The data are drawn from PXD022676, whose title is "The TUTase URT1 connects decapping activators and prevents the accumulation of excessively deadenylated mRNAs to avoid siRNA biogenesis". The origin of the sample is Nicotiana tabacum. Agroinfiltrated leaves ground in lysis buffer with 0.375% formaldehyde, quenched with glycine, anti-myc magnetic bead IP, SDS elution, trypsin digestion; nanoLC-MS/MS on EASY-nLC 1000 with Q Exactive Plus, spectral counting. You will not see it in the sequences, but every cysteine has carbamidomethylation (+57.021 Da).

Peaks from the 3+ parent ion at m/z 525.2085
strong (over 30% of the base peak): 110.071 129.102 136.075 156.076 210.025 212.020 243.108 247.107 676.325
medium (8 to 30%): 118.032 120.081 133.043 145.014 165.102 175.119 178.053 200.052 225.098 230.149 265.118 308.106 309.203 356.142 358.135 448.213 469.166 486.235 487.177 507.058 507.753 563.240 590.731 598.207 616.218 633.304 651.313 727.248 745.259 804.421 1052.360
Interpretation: EYTKFCEEEDSH
Probability correct: 99%
Lower-ranked matches: nothing close
PTMs: only the fixed ones
Chemical formula: C66H92N16O27S
Backbone bonds with an ion: 8 of 11
Fragment assignments: 156.076 -> y1, 243.108 -> y2, 358.135 -> y3, 487.177 -> y4, 616.218 -> y5, 745.259 -> y6, 1052.360 -> y8, 590.731 -> y9^2+, 225.098 -> y2-H2O, 469.166 -> y4-H2O, 598.207 -> y5-H2O, 727.248 -> y6-H2O, 651.313 -> b5-H2O, 265.118 -> a2, 110.071 -> imm H, 120.081 -> imm F, 133.043 -> imm C(cam), 136.075 -> imm Y